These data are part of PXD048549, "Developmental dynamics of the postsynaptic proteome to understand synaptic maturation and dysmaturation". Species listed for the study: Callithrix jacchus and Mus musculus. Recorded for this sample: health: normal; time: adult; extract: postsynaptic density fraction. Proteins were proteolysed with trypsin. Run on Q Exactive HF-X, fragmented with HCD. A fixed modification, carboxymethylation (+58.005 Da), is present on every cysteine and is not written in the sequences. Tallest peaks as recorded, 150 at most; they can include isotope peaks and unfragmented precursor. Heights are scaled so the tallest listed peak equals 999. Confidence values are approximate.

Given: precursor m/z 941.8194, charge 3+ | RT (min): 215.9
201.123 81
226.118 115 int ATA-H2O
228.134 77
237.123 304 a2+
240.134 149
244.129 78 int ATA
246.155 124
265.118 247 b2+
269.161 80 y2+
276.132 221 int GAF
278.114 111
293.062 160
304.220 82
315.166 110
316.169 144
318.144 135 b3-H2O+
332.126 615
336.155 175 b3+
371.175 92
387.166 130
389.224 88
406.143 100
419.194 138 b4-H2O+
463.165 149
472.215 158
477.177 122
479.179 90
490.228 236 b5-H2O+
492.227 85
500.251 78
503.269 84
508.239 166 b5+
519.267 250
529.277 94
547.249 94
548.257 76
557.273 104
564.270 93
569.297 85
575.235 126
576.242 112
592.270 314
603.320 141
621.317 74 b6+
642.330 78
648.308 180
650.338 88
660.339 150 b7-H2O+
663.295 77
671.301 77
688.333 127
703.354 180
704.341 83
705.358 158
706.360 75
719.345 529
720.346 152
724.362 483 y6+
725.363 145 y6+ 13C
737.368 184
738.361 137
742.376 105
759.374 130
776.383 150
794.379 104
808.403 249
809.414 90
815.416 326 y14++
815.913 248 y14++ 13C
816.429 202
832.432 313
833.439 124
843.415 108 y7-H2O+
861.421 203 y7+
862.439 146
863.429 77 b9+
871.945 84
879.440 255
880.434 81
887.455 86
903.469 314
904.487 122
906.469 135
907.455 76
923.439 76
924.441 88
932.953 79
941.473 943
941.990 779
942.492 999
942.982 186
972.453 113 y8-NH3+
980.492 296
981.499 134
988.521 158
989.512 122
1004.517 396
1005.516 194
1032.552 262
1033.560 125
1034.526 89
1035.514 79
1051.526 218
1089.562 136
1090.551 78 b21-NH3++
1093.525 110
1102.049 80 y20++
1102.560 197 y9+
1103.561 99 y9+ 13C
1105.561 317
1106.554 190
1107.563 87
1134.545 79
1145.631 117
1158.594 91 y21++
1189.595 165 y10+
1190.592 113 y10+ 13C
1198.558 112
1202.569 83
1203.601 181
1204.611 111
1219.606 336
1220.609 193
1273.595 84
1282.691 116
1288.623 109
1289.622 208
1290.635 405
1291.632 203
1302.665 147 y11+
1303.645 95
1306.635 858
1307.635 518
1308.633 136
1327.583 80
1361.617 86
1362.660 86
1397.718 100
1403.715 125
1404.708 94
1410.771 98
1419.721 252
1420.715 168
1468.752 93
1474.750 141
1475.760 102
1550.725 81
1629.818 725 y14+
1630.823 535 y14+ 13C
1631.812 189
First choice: TYATALGQGAFLPTELSLQHPETQIH
Posterior probability: 0.90
Chemical formula: C127H195N33O40
Precursor error: +4.4 ppm
Share of listed intensity explained: 22%
Bonds covered: 12 of 25
Protein: Rho GTPase-activating protein 32 (ARHGAP32, A0A8I3WEC5)
Measured neutral mass: 2822.436 Da
Residues the ladder does not order: T1-Y2, T4-A5, G7-G9, A10-L12, P13-E15, L18-Q19, P21-Q24, I25-H26